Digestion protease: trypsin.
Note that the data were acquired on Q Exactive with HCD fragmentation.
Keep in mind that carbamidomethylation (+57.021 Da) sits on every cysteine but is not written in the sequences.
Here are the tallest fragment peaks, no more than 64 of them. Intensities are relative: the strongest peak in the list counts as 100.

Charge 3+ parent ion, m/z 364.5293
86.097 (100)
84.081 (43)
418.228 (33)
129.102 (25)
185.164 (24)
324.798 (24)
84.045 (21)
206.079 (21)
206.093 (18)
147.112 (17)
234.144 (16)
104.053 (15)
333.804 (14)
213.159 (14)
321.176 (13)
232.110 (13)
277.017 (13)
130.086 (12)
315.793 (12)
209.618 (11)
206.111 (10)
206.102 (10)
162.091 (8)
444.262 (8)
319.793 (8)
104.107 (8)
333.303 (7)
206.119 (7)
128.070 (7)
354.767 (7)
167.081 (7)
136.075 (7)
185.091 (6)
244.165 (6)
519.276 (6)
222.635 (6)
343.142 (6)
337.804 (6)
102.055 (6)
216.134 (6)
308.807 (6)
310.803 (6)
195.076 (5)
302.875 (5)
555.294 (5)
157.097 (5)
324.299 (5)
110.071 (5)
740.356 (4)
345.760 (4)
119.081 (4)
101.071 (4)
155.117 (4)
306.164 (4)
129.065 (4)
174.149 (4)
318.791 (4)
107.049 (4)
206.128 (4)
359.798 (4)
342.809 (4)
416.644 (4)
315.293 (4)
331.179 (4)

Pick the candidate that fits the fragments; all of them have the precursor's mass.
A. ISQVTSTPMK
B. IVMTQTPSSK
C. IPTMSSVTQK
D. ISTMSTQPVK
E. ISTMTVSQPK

B; IVMTQTPSSK.

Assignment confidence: very high, 99%
What each peak is:
mz,ion
84.045,imm. Q-17
84.081,imm. K-17
86.097,imm. L/I
101.071,imm. Q
104.053,imm. M
129.102,y1-18
130.086,y1-17
147.112,y1
185.164,a2
209.618,y4^2
213.159,b2
216.134,y2-18
234.144,y2
321.176,y3
418.228,y4
519.276,y5
555.294,b5-18